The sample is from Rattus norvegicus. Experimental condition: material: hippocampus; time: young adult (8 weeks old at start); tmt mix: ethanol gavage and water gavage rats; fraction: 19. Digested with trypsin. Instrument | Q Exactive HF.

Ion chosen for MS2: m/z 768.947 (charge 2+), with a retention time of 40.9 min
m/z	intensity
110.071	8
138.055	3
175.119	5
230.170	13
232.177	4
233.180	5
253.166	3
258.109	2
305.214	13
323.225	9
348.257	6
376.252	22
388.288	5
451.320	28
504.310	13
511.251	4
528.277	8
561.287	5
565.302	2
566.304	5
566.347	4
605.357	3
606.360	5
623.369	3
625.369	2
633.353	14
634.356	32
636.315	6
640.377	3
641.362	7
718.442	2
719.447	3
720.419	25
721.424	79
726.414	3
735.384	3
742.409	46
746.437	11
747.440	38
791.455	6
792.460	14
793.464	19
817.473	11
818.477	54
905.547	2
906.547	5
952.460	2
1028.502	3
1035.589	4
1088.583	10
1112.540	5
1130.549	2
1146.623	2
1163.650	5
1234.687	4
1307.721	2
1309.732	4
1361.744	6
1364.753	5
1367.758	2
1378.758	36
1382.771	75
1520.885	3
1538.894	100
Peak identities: 451.320 (y1), 566.347 (y2), 623.369 (y3), 720.419 (y4), 791.455 (y5), 376.252 (b1), 504.310 (b2), 633.353 (b3), 746.437 (b4), 817.473 (b5), 348.257 (a1), 605.357 (a3), 718.442 (a4), 305.214 (intact tag)
Top hit: (+304.21)-AQEIAPGDK(+304.21)
Match probability: 0.99
Modifications: a TMTpro tag on the N-terminus and a TMTpro tag on K9 | Chemical formula: C55[13C]14H115N13[15N]4O21 | Cleavages seen: 8 of 8 | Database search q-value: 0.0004 | Measured neutral mass: 1535.879 Da | Order not shown by the fragments: none